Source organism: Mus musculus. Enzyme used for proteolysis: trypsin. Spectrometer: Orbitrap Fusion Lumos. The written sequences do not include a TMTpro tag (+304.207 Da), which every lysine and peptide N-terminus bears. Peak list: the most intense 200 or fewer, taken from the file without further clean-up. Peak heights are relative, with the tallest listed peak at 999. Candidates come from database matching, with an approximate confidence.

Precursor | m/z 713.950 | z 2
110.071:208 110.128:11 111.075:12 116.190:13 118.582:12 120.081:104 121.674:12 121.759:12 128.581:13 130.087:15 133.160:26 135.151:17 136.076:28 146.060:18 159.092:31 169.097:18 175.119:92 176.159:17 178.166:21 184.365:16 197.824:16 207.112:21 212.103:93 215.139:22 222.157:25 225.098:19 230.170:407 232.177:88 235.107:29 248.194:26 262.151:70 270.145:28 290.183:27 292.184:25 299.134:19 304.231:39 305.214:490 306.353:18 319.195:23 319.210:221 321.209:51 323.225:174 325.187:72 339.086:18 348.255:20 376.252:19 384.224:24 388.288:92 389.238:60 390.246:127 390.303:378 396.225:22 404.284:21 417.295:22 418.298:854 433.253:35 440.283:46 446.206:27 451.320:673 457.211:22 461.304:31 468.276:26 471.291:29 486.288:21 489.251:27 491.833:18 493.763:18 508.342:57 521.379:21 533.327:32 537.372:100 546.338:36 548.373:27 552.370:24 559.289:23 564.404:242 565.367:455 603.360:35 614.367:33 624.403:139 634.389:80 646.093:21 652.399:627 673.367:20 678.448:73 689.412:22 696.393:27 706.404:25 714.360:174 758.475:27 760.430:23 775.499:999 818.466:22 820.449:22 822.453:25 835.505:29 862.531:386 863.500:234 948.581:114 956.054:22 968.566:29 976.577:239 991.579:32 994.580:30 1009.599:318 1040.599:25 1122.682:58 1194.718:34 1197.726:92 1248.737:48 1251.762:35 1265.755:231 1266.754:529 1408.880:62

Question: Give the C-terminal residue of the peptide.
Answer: Lysine, K.

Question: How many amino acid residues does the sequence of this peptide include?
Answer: The peptide has 7 residues.

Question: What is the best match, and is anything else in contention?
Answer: LFSPNIK (very strong)

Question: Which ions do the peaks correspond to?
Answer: 120.081 -> immonium F, 135.151 -> reporter, 207.112 -> FS-CO internal, 212.103 -> PN internal, 235.107 -> FS internal, 299.134 -> SPN internal, 305.214 -> whole tag, 325.187 -> PNI internal, 390.303 -> a1+, 418.298 -> b1+, 446.206 -> FSPN internal, 451.320 -> y1+, 537.372 -> a2+, 564.404 -> y2+, 565.367 -> b2+, 624.403 -> a3+, 634.389 -> b3-H2O+, 652.399 -> b3+, 678.448 -> y3+, 758.475 -> y4-NH3+, 775.499 -> y4+, 835.505 -> a5+, 862.531 -> y5+, 863.500 -> b5+, 948.581 -> a6+, 976.577 -> b6+, 1009.599 -> y6+

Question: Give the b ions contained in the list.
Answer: b1, b2, b3, b5 and b6.

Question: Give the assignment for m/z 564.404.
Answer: At m/z 564.404: y2+, corresponding to the last 2 residues (IK), charge 1+.

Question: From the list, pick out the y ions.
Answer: y1, y2, y3, y4, y5 and y6.